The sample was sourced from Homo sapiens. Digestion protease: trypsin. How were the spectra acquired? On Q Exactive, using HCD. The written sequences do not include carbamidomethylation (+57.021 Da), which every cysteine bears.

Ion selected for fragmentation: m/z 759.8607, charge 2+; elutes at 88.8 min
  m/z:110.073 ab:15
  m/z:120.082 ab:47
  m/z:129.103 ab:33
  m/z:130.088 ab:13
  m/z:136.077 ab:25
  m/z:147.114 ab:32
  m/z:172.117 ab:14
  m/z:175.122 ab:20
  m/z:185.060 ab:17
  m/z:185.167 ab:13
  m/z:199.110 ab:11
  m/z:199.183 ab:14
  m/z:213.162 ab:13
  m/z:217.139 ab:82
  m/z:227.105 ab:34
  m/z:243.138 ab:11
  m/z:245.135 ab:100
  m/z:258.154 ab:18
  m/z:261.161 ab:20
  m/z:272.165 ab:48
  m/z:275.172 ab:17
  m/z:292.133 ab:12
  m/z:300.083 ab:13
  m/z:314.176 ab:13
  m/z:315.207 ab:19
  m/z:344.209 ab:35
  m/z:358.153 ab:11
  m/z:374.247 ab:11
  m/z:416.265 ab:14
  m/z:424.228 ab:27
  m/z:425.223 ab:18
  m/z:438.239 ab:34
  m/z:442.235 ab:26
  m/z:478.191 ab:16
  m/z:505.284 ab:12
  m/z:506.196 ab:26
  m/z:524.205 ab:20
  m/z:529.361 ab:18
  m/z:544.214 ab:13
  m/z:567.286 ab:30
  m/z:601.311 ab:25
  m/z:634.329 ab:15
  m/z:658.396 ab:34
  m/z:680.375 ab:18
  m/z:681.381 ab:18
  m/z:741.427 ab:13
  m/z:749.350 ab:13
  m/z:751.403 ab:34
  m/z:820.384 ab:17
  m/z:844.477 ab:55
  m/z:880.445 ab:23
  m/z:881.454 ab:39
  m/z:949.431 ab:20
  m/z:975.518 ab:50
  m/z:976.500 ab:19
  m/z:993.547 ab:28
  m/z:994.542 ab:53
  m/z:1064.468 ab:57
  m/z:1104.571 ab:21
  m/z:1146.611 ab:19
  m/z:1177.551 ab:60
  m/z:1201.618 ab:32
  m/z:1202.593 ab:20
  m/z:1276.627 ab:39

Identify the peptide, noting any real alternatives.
{"DSDPEMWELLQR": 0.99}

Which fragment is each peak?
175.122 y1; 185.060 b2-H2O; 300.083 b3-H2O; 416.265 y3; 601.311 y9 2+; 658.396 y5; 844.477 y6; 975.518 y7; 1104.571 y8; 1201.618 y9